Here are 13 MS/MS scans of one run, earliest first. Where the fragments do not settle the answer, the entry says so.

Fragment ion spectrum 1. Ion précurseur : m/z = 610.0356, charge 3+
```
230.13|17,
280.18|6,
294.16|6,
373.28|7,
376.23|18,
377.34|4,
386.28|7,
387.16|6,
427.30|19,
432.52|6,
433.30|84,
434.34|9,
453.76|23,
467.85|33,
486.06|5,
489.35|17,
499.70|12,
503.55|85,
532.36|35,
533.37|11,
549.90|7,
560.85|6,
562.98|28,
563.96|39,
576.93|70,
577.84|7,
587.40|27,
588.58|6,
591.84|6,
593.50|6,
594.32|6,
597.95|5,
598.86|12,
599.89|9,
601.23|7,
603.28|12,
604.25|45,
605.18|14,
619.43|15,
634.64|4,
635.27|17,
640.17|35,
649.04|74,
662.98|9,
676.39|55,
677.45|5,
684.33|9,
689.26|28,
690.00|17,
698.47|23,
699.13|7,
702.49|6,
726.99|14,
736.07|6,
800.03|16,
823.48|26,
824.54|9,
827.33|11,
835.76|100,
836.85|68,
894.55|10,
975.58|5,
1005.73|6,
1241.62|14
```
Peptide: (tmt)-K(tmt)PSYAFGSVGK(tmt) (prob. 99%)
Molecular formula: C77[13C]12H141N16[15N]3O21; Explained intensity: 56%; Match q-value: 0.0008; Protein match: Peptidyl-prolyl cis-trans isomerase FKBP4 (FKBP4, Q02790)
Fragment matches: 294.16: b1^2+ | 376.23: y1 | 377.34: y1 13C | 386.28: b3^2+ | 433.30: y2 | 434.34: y2 13C | 467.85: b4^2+ | 503.55: b5^2+ | 532.36: y3 | 533.37: y3 13C | 563.96: y9-H2O^2+ | 576.93: b6^2+ | 587.40: b1 | 588.58: b1 13C | 604.25: p-H2O^3+ | 619.43: y4 | 649.04: b8^2+ | 676.39: y5 | 677.45: y5 13C | 684.33: b2 | 698.47: b9^2+ | 726.99: b10^2+ | 823.48: y6 | 824.54: y6 13C | 894.55: y7 | 1005.73: b5 | 1241.62: y10

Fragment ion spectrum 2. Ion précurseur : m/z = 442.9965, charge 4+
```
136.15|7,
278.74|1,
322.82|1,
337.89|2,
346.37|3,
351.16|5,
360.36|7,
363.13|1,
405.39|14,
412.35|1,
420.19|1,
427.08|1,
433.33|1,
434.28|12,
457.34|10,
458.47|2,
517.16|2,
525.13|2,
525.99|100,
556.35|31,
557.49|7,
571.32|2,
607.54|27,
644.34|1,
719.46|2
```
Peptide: (tmt)-INVYYNEAT(-h2o)GGK(tmt) (prob. 35%)
Fragment matches: 136.15: immonium Y | 360.36: b4^2+ | 433.33: y2 | 457.34: b2 | 458.47: b2 13C | 525.99: y8^2+ | 556.35: b3 | 557.49: b3 13C | 607.54: y9^2+ | 719.46: b4

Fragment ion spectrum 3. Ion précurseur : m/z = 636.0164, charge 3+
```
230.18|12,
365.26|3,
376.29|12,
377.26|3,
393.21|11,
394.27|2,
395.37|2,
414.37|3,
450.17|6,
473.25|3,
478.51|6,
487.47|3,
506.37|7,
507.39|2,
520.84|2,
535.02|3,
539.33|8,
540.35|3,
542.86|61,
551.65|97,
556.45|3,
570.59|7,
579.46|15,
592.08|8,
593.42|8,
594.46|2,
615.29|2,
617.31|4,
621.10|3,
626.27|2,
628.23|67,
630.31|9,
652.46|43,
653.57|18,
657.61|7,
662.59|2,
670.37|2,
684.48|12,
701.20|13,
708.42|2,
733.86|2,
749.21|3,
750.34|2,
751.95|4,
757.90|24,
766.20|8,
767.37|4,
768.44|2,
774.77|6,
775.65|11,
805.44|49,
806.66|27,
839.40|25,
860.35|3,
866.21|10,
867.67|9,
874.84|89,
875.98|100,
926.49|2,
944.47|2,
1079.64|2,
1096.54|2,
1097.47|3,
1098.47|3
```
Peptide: (tmt)-YISPDQLADLYK(tmt) + a sodium ion in place of a proton (+21.982 Da) (site open) (prob. 90%)
Protein match: Alpha-enolase (ENO1, P06733)
Fragment matches: 365.26: a1 | 376.29: y1 | 377.26: y1 13C | 393.21: b1 | 394.27: b1 13C | 395.37: y4^2+ | 487.47: y6^2+ | 506.37: b2 | 507.39: b2 13C | 539.33: y2 | 540.35: y2 13C | 551.65: y7^2+ | 593.42: b3 | 594.46: b3 13C | 628.23: b9^2+ | 630.31: p-H2O^3+ | 652.46: y3 | 653.57: y3 13C | 657.61: y9^2+ | 684.48: b10^2+ | 701.20: y10^2+ | 757.90: y11^2+ | 805.44: b5 | 860.35: y5

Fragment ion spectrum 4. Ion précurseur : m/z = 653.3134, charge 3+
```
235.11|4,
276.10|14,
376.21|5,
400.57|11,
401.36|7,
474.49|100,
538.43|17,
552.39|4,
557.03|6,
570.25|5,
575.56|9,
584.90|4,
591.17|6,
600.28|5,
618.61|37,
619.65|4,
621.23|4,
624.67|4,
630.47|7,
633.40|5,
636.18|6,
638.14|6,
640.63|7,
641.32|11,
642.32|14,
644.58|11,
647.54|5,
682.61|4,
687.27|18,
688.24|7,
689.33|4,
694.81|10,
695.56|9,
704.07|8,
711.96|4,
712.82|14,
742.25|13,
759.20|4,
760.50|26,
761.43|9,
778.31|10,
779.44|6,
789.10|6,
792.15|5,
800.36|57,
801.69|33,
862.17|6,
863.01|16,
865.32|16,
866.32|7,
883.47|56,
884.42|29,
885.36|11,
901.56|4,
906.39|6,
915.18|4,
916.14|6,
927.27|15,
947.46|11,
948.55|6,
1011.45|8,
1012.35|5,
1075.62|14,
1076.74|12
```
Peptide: (tmt)-C(cam)PEALFQPSFLGM(ox)ES (prob. 90%)
Molecular formula: C84[13C]4H133N18[15N]O27S2; Explained intensity: 54%; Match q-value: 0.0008
Fragment matches: 235.11: y2 | 474.49: b6^2+ | 538.43: b7^2+ | 630.47: b9^2+ | 687.27: b4 | 688.24: b4 13C | 694.81: b10-H2O^2+ | 704.07: b10^2+ | 760.50: b11^2+ | 800.36: b5 | 865.32: y8-H2O | 866.32: y8-H2O 13C | 883.47: y8 | 884.42: y8 13C | 927.27: b14^2+ | 947.46: b6 | 948.55: b6 13C | 1011.45: y9 | 1012.35: y9 13C | 1075.62: b7 | 1076.74: b7 13C

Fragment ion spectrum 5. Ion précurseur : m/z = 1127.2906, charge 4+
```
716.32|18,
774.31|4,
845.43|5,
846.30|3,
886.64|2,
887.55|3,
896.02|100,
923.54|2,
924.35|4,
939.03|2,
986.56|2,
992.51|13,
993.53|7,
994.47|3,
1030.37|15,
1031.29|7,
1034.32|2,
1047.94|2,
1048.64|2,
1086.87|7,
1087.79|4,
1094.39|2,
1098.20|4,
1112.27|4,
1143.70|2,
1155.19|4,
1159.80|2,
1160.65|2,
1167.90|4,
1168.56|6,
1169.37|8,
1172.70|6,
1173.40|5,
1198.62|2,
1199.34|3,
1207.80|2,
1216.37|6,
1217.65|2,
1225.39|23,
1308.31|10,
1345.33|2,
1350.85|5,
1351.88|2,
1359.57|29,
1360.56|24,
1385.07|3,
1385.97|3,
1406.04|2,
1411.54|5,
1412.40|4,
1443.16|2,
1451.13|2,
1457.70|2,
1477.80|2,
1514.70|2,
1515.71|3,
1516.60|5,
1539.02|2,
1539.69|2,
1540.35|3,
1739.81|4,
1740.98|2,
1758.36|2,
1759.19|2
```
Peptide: (tmt)-SNTGGQAFPQC(cam)VFDHW(diox)QILPGDPFDNSSRPSQVVAETR (prob. 35%)
Fragment matches: 716.32: y13^2+ | 774.31: b6 | 845.43: b7 | 846.30: b7 13C | 986.56: y9 | 992.51: b8 | 993.53: b8 13C | 1030.37: y19^2+ | 1217.65: b10 | 1515.71: y26^2+

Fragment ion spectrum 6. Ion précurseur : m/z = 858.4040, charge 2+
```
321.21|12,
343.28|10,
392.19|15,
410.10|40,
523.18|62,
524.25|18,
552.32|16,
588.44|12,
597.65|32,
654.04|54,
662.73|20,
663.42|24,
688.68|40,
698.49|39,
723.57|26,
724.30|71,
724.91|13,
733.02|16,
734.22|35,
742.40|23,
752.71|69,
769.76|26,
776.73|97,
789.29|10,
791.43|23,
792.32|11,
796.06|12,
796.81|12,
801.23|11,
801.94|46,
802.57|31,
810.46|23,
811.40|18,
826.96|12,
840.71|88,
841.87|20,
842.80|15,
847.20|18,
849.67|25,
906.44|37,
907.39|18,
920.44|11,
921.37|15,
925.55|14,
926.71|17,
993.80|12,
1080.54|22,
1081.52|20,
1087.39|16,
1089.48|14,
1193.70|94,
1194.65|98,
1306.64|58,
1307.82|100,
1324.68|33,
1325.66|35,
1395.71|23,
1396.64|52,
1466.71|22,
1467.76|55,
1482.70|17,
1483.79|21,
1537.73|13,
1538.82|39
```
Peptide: (tmt)-LDGLYEC(cam)ILC(cam)AC(cam) (prob. 99%)
Molecular formula: C70[13C]4H119N16[15N]O23S3; Explained intensity: 22%; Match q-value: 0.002; Protein match: Succinate dehydrogenase [ubiquinone] iron-sulfur subunit, mitochondrial (SDHB, P21912)
Fragment matches: 343.28: b1 | 392.19: y3-H2O | 410.10: y3 | 523.18: y4 | 524.25: y4 13C | 791.43: b5 | 792.32: b5 13C | 796.06: y6 | 849.67: p-H2O^2+ | 920.44: b6 | 925.55: y7 | 1080.54: b7 | 1193.70: b8 | 1306.64: b9 | 1466.71: b10 | 1537.73: b11

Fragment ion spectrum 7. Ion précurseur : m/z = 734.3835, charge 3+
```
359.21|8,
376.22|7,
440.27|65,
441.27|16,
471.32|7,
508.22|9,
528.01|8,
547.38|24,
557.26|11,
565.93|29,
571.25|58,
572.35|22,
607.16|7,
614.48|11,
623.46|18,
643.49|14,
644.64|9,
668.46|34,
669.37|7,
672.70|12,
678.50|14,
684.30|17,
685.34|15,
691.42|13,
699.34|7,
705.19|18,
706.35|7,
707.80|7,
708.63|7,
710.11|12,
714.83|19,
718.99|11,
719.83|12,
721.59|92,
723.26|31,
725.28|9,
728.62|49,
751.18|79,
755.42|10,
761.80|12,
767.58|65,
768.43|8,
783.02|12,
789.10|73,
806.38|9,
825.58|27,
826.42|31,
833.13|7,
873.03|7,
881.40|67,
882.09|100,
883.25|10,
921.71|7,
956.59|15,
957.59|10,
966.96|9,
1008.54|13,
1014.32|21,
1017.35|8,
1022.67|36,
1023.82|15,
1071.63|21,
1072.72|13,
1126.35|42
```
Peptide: unidentified

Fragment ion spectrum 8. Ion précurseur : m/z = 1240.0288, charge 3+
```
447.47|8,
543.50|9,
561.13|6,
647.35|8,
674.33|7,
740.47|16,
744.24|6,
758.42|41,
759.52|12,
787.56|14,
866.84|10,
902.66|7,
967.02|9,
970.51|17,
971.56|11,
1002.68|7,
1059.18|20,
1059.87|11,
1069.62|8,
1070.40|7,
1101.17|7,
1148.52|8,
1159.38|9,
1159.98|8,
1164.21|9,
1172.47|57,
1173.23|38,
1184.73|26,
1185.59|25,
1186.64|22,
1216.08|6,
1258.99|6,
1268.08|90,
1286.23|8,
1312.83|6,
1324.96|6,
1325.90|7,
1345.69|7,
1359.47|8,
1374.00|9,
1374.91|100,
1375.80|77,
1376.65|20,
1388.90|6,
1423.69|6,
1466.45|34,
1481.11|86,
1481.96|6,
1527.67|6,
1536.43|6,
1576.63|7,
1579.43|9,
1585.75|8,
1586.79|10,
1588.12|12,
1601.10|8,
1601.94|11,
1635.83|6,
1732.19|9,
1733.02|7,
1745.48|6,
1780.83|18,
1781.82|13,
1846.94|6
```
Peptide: not identified

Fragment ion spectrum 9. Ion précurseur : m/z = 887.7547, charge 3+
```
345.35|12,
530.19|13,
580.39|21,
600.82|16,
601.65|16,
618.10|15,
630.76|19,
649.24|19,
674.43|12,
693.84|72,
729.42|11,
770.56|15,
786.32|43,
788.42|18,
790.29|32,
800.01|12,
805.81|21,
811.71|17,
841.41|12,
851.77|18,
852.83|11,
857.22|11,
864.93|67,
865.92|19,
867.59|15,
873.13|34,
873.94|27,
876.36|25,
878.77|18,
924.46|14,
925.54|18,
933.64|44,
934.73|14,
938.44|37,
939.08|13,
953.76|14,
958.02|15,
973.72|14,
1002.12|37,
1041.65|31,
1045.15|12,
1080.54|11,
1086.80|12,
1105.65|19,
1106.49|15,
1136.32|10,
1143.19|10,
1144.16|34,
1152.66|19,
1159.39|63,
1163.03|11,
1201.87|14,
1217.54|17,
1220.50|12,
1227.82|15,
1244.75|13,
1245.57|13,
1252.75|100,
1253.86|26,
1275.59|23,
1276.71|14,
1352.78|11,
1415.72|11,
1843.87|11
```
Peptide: (tmt)-DNLTLWTSDMQGDGEEQNK(tmt) plus a sodium ion in place of a proton (+21.982 Da), site not determined (prob. 40%)
Fragment matches: 618.10: y3 | 693.84: y10^2+ | 729.42: y4-H2O | 786.32: b5 | 864.93: b13^2+ | 876.36: y5 | 933.64: y6 | 934.73: y6 13C | 938.44: y14^2+ | 958.02: b15^2+ | 1086.80: b17^2+ | 1159.39: y18^2+ | 1275.59: b9 | 1276.71: b9 13C

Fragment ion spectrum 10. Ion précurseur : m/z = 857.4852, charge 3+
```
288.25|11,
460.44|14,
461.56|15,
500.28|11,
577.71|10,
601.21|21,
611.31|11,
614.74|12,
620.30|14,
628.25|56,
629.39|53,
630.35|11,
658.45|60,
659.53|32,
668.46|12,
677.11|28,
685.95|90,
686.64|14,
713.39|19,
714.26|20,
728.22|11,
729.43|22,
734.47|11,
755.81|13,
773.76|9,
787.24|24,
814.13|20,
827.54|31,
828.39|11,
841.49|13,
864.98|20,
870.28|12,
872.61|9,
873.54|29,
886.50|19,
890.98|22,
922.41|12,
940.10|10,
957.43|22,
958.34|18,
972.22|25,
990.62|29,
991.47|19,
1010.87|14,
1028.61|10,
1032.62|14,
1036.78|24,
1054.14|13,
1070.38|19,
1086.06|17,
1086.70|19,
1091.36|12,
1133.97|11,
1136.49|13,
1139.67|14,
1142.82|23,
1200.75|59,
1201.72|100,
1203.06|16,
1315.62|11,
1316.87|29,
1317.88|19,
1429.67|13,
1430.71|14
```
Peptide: SNVK(tmt)PNSGELDPLYVVEVLLR (prob. 99%)
Molecular formula: C113[13C]4H193N28[15N]O35; Explained intensity: 40%; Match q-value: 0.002; Protein match: Exosome RNA helicase MTR4 (MTREX, P42285)
Fragment matches: 288.25: y2 | 500.28: y4 | 601.21: y10^2+ | 628.25: b10^2+ | 629.39: y5 | 630.35: y5 13C | 658.45: b4 or y11^2+ | 677.11: b11-H2O^2+ | 685.95: b11^2+ | 734.47: b12^2+ | 827.54: y7 | 828.39: y7 13C | 841.49: a6 | 872.61: b14^2+ | 990.62: y8 | 991.47: y8 13C | 1086.06: b18^2+ | 1086.70: y9-NH3 | 1200.75: y10

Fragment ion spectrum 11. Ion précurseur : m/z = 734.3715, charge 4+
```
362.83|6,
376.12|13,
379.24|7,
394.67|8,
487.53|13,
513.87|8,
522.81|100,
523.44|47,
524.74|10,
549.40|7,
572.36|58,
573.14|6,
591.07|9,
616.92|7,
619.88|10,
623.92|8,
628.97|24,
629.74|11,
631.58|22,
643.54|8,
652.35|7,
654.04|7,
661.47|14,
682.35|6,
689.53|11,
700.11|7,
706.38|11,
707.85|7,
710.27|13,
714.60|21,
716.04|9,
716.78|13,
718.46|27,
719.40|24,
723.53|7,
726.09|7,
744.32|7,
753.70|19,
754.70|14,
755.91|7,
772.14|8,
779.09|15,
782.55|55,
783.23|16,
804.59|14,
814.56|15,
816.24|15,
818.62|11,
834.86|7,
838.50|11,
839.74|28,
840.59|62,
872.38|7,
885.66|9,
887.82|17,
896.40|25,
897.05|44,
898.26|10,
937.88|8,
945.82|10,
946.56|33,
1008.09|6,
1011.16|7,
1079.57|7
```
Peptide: (tmt)-AEGSDVANAVLDGADC(cam)IMLSGET(-h2o)AK(tmt) (prob. 25%); or (tmt)-AEGSDVANAVLDGADC(cam)IMLSGE(-h2o)TAK(tmt) (prob. 10%)
The peaks do not settle the modification site.
Fragment matches (best match): 376.12: y1 | 522.81: b9^2+ | 572.36: b10^2+ | 689.53: b5 | 718.46: y11^2+ | 782.55: y13^2+ | 896.40: y15^2+

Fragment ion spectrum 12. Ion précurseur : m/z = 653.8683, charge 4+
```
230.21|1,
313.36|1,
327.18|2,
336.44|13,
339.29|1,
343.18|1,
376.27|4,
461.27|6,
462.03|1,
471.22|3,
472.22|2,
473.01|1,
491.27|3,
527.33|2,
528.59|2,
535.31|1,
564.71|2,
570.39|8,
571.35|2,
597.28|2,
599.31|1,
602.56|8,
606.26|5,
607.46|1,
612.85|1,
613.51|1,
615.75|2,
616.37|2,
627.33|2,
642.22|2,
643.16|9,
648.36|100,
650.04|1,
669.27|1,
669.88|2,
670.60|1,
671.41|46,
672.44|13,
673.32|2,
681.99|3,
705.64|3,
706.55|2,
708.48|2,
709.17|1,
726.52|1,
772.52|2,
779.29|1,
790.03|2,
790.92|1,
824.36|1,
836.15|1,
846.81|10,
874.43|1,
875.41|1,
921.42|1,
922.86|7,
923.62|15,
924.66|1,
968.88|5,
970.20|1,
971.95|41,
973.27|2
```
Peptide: none found

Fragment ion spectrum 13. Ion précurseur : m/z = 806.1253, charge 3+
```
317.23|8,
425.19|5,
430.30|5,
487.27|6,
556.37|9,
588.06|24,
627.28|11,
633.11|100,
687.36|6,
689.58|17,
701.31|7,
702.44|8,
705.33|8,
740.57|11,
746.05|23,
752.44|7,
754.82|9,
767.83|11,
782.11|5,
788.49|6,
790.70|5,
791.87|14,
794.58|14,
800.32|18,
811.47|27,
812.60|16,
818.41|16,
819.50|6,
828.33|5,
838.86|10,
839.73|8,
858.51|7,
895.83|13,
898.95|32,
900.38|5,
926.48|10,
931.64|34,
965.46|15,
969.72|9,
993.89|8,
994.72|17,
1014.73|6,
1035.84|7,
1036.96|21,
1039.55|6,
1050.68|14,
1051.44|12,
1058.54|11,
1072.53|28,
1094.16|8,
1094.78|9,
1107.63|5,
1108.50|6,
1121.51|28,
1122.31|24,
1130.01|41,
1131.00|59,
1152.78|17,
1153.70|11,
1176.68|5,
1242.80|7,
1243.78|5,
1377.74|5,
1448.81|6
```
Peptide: (tmt)-SISTSLPVLDLIDAIAPNAVR with a sodium ion in place of a proton (+21.982 Da) (unlocalised) (prob. 90%)
Protein match: Plastin-1 (PLS1, Q14651)
Fragment matches: 317.23: b1 | 430.30: b2 | 556.37: y5 | 627.28: y6 | 633.11: b10^2+ | 687.36: b5-H2O | 689.58: b11^2+ | 705.33: b5 | 740.57: y7 | 746.05: b12^2+ | 794.58: b13-H2O^2+ or y8-NH3 | 811.47: y8 | 812.60: y8 13C | 818.41: b6 | 819.50: b6 13C | 838.86: b14^2+ | 895.83: b15^2+ | 900.38: y17^2+ | 926.48: y9 | 1014.73: b8 | 1036.96: b18^2+ | 1039.55: y10 | 1050.68: y20^2+ | 1072.53: b19^2+ | 1121.51: b20^2+ | 1152.78: y11 | 1153.70: y11 13C | 1377.74: b11

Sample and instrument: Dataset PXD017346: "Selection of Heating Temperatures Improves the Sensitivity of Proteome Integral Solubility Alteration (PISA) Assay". Sample source (organism): Homo sapiens. Recorded for this sample: material: cell line lysate. Cleaved with trypsin. For these measurements the instrument was Orbitrap Fusion and fragmentation was done by CID. Low-resolution MS/MS; allow 0.5 m/z on fragment masses.